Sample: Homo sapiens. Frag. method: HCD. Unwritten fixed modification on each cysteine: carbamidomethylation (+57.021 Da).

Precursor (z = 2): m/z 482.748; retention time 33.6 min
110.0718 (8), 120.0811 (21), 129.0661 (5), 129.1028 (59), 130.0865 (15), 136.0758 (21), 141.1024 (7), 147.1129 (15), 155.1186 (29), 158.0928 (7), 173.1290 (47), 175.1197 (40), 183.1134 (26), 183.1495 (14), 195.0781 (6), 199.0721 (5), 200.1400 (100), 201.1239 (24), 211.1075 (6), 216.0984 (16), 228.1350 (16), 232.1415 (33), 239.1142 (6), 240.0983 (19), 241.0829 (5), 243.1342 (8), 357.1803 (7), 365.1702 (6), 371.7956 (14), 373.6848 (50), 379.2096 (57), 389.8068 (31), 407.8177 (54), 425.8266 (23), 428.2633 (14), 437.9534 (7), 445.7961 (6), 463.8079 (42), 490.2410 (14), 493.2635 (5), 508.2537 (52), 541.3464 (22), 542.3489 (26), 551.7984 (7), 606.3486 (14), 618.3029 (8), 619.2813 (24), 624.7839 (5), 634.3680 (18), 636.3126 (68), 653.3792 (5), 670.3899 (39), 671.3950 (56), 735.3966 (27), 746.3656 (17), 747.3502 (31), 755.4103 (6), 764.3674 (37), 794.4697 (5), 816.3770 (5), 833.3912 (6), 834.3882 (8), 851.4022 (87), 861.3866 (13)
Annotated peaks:
175.1197  y1 +R
232.1415  y2 +G
379.2096  y3 +F
508.2537  y4 +E
636.3126  y5 +Q
764.3674  y6 +Q
851.4022  y7 +S
201.1239  b2 +IS
158.0928  y1-NH3
490.2410  y4-H2O
618.3029  y5-H2O
619.2813  y5-NH3
746.3656  y6-H2O
747.3502  y6-NH3
373.6848  y6-H2O^2
833.3912  y7-H2O
183.1134  b2-H2O
173.1290  a2
216.0984  internal-SQ
120.0811  Imm-F
Suggested sequence: ISQQEFGR
Match confidence: firm
Elemental formula: C41H65N13O14
Theoretical neutral mass: 963.4774 Da
Intensity explained: 45%
Backbone bonds with an ion: 7 of 7
Taxon: Homo sapiens
Residues whose order the peaks leave open: none